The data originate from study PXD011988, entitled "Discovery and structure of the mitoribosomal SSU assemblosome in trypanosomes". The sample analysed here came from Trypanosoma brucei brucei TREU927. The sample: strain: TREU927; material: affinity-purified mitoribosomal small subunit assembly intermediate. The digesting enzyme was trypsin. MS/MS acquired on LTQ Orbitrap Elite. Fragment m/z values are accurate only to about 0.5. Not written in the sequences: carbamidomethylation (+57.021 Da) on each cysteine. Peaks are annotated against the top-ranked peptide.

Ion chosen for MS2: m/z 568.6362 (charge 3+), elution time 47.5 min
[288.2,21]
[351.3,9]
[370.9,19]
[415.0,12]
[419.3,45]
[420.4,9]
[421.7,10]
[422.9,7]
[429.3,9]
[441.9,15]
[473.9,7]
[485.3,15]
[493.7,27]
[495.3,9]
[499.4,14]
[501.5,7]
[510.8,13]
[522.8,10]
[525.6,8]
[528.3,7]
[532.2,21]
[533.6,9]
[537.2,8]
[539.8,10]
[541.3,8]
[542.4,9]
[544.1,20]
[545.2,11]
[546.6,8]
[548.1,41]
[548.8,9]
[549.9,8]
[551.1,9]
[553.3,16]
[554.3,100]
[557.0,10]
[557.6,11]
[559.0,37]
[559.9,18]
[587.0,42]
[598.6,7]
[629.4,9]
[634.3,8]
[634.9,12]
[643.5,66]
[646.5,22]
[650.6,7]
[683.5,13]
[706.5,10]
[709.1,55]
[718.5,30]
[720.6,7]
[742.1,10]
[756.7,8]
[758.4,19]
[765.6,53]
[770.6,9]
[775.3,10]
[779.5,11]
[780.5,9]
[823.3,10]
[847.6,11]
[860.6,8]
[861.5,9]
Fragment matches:
b11 2+: 643.5
b12 2+: 709.1
b13 2+: 765.6
y3: 419.3
b10 2+: 587.0
y5: 718.5
b9 2+: 493.7
y2: 288.2
y4: 532.2
b7: 758.4
y6: 847.6
y3 M+1: 420.4
b5: 542.4
b8 2+: 429.3
b6: 629.4
y7 2+: 473.9
Peptide matches:
* RLANSSEVEWLMLR, 99%
PTMs: none
Molecular formula: C74H122N22O22S
Theoretical neutral mass: 1702.8825 Da
Backbone bonds with an ion: 9 of 13
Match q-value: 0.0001
Taxon: Trypanosoma brucei